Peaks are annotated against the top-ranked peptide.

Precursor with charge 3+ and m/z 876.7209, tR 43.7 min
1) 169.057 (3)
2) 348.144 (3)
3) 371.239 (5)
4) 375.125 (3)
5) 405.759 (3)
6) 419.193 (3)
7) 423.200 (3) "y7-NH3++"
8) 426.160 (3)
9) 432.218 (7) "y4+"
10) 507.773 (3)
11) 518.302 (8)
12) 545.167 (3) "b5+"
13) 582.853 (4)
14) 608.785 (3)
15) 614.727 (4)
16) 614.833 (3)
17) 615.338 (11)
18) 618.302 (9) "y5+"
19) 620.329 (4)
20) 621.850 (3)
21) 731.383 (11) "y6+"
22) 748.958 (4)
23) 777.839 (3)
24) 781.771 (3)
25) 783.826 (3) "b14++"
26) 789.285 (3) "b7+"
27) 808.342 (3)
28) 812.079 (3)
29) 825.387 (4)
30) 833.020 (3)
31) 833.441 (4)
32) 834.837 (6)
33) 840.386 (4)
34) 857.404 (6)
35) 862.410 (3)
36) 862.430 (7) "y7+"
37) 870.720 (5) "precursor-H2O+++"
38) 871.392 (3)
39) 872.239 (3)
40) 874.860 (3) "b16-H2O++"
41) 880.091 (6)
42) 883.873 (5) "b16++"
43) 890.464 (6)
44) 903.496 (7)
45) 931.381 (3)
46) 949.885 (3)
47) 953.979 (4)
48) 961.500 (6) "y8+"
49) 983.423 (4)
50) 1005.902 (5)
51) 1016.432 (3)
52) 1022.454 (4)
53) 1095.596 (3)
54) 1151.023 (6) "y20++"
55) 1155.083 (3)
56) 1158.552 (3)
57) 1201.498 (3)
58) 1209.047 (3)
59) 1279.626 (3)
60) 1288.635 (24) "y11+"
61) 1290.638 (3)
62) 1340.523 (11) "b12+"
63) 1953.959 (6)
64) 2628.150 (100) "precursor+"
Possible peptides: {"DPDGC(cam)MIEDHGLPETVMLWGEAR": 0.90}
PTMs: carbamidomethylation on C5
Elemental formula: C111H170N30O38S3
Calculated mass: 2627.1454 Da
Backbone bonds with an ion: 10 of 22
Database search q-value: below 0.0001
Taxon: Caulobacter vibrioides
Measured neutral mass: 2627.141 Da
Order not fixed by the main ion series: D1-D3, G4-C5, M6-I7, E8-L12, P13-E14, G20-R23

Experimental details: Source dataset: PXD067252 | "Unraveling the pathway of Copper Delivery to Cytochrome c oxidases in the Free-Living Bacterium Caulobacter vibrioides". Source species: Caulobacter vibrioides NA1000. The sample: strain: NA1000; material: whole cells. The peptides result from digestion with trypsin. The instrument used was timsTOF Pro.